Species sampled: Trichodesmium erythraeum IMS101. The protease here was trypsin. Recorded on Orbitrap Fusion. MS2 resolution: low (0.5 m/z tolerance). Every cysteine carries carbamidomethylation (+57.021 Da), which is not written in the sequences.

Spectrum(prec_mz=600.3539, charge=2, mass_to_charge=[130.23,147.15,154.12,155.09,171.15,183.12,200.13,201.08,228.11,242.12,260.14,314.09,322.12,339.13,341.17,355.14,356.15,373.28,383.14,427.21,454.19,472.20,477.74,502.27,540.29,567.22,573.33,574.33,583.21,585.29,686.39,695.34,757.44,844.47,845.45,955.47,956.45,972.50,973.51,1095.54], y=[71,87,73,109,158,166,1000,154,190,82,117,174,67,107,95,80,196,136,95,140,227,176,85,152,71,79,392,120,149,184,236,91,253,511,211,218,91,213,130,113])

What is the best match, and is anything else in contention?
NLQSAIAELIK
Probability: 0.99

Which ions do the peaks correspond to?
y1-NH3 130.23, y1 147.15, a2 200.13, b2 228.11, y2-H2O 242.12, y2 260.14, b3-NH3 339.13, y3-H2O 355.14, b3 356.15, y3 373.28, y9-H2O²⁺ 477.74, y4 502.27, y5 573.33, y5 M+1 574.33, y6 686.39, y7 757.44, y8 844.47, y8 M+1 845.45, y9-NH3 955.47, y9-NH3 M+1 956.45, y9 972.50, y9 M+1 973.51

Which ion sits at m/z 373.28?
At m/z 373.28: y3, corresponding to the last 3 residues (LIK), charge 1+.

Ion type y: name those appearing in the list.
y1, y2, y3, y4, y5, y6, y7, y8 and y9.

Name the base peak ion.
m/z 200.13 is due to a2, that is, the first 2 residues (NL), charge 1+, minus CO.

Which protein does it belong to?
Uncharacterized protein (Tery_2886, Q110L7), residues 26 to 36.